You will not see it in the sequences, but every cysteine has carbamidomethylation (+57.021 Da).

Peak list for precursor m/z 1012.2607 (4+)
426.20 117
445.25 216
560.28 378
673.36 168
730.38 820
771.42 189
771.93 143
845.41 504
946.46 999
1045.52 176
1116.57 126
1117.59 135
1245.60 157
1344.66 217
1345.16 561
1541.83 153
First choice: GSVEAIFNAVDKFFNQTVKLDSYNIEAVTDGIDAQAR
ID confidence: 0.90
Elemental formula: C179H277N47O60
Calculated mass: 4045.0069 Da
Precursor mass error: +1.7 ppm
Bond coverage: 10 of 36
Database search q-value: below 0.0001
Protein's organism: Streptococcus mutans
Measured neutral mass: 4045.014 Da
Stretches of unproven order: G1-N24, A34-R37
Fragment matches: 426.20: b_5-H2O; 445.25: y_4; 560.28: y_5; 673.36: y_6; 730.38: y_7; 845.41: y_8; 946.46: y_9; 1045.52: y_10; 1116.57: y_11; 1245.60: y_12; 1344.66: b_24++; 1345.16: b_24++ 13C

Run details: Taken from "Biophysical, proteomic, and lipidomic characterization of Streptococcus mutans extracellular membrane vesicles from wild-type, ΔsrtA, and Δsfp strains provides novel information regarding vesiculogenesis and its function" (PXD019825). The sample was obtained from Streptococcus mutans serotype C. Conditions of this sample: material: cytoplasmic membrane; medium: Terleckyj defined medium; genotype: srtA deletion. Peptides were produced with trypsin as the protease. Measurements were performed with Q Exactive HF as the instrument.